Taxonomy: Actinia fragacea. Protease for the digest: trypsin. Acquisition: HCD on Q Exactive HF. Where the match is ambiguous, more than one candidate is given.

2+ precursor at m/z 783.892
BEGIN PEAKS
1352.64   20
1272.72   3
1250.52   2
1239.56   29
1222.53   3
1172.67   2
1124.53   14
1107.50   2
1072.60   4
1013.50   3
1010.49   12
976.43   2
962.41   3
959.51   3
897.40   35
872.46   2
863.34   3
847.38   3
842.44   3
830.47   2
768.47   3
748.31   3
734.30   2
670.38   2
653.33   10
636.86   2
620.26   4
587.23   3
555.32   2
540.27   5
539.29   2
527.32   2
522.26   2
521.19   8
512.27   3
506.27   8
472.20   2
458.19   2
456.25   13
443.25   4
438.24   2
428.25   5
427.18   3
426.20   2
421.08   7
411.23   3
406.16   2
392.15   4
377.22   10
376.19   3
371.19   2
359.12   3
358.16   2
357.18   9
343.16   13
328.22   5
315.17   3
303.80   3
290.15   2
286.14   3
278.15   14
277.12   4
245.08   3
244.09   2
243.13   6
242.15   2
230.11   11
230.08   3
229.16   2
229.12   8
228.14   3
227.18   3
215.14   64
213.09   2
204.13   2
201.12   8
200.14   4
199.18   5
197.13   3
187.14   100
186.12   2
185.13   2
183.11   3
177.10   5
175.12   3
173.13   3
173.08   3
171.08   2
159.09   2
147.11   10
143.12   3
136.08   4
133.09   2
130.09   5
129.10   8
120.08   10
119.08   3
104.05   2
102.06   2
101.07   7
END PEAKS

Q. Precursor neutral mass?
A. First m/z − 1.00728, then × 2: 1565.769 Da.

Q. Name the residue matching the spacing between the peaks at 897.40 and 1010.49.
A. The gap equals 113.09 and corresponds to leucine or isoleucine (L/I), which has a residue mass of 113.08.

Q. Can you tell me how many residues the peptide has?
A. 13 amino acid residues.

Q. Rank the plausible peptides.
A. TLLDNIDEFEVMK
Confidence: 99%
Also possible: none in contention

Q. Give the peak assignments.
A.
147.11 → y1
278.15 → y2
377.22 → y3
506.27 → y4
653.33 → y5
897.40 → y7
1010.49 → y8
1124.53 → y9
1239.56 → y10
1352.64 → y11
215.14 → b2
328.22 → b3
443.25 → b4
670.38 → b6
129.10 → y1-H2O
130.09 → y1-NH3
1107.50 → y9-NH3
1222.53 → y10-NH3
197.13 → b2-H2O
539.29 → b5-H2O
540.27 → b5-NH3
187.14 → a2
199.18 → int. LL-CO
200.14 → int. NI-CO
201.12 → int. LD-CO
227.18 → int. LL
228.14 → int. NI
229.12 → int. LD
230.08 → int. DN
245.08 → int. DE
277.12 → int. EF
343.16 → int. LDN
358.16 → int. IDE
376.19 → int. FEV
392.15 → int. DEF
406.16 → int. EFE
456.25 → int. LLDN
458.19 → int. DNID
472.20 → int. NIDE
521.19 → int. DEFE
102.06 → imm(E)
104.05 → imm(M)
120.08 → imm(F)

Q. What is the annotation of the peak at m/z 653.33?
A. m/z: 653.33 | Ion: y5 | Description: the last 5 residues (FEVMK), charge 1+